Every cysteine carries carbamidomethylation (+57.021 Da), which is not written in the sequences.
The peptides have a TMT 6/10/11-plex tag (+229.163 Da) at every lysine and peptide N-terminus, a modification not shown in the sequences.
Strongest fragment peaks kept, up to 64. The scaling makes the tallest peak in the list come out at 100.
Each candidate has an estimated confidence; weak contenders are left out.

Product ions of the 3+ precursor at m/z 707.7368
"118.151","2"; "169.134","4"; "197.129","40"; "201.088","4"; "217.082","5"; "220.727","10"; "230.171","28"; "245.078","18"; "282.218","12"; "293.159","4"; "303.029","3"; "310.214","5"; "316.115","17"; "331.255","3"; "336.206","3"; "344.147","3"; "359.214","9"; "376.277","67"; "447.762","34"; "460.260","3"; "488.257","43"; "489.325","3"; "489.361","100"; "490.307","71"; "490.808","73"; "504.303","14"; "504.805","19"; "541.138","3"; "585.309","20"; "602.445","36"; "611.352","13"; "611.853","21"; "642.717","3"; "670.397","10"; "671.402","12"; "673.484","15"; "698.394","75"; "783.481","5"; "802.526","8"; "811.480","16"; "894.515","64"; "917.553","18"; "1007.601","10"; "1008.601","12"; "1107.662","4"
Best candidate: EEPILT(+79.97)LVDEAIIK
Chance of being right: 0.99
Theoretical neutral mass: 2120.1787 Da
Error: +4.6 ppm
Share of listed intensity explained: 62%
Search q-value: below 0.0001
Protein: Protein kinase C epsilon type (Prkce, P16054)
Residues: 705-718
Stretches of unproven order: T6-V8
Interpreted peaks:
* 376.277 = y1+
* 489.361 = y2+
* 602.445 = y3+
* 673.484 = y4+
* 802.526 = y5+
* 917.553 = y6+
* 359.214 = b1+
* 488.257 = b2+
* 585.309 = b3+
* 698.394 = b4+
* 811.480 = b5+
* 894.515 = b6-H3PO4+
* 1007.601 = b7-H3PO4+
* 460.260 = a2+
* 670.397 = a4+
* 783.481 = a5+
* 201.088 = int(EA)
* 217.082 = int(DE-CO)
* 245.078 = int(DE)
* 316.115 = int(DEA)
* 344.147 = int(VDE)
* 230.171 = cleaved tag
* 1008.601 = b7-H3PO4+ isotope

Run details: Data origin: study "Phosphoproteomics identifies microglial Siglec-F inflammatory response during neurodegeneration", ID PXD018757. The specimen is from Mus musculus. Recorded for this sample: method: TMT labelled, phosphopeptide enrichment, LC-MS/MS. The peptides result from digestion with trypsin. MS/MS fragmentation: HCD.